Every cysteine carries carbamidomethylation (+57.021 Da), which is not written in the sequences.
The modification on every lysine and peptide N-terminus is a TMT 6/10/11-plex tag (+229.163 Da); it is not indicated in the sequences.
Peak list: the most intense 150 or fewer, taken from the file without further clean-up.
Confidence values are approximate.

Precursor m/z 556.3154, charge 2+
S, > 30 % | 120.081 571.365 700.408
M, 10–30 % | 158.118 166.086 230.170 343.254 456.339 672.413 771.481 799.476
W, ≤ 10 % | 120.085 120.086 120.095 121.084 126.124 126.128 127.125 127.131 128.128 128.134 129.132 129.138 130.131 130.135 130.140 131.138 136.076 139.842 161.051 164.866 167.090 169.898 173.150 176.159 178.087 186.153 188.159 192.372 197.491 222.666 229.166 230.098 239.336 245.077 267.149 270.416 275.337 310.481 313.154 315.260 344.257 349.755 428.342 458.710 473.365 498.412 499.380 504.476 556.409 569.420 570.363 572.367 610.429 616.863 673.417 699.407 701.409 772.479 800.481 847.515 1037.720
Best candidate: LLDEVFF
Reliability: 99%
Other contenders: none close
Mods: only the fixed ones
Calculated mass: 1110.6164 Da
Intensity explained: 87%
Bond coverage: 6 of 6
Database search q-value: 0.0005
Neutral mass: 1110.616 Da
Order not shown by the fragments: none
Annotation:
166.09,y1
313.15,y2
343.25,b1
456.34,b2
571.37,b3
700.41,b4
799.48,b5
315.26,a1
428.34,a2
672.41,a4
771.48,a5
245.08,int DE
120.08,imm(F)
230.17,whole tag
126.12,reporter ion
126.13,reporter ion
127.13,reporter ion
127.13,reporter ion
128.13,reporter ion
128.13,reporter ion
129.13,reporter ion
129.14,reporter ion
130.13,reporter ion
130.14,reporter ion
130.14,reporter ion
131.14,reporter ion
167.09,y1 iso1
344.26,b1 iso1
572.37,b3 iso1
673.42,a4 iso1
701.41,b4 iso1
772.48,a5 iso1
800.48,b5 iso1

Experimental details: The sample derives from Homo sapiens. Sample conditions: material: lung tissue; clinical group: never-smoker lung adenocarcinoma without EGFR or ALK alteration; extract: tryptic peptides, high-pH reversed-phase fraction, global proteome; fraction: 20. The peptides result from digestion with trypsin. Mass spectrometer: Q Exactive. Fragmentation method: HCD.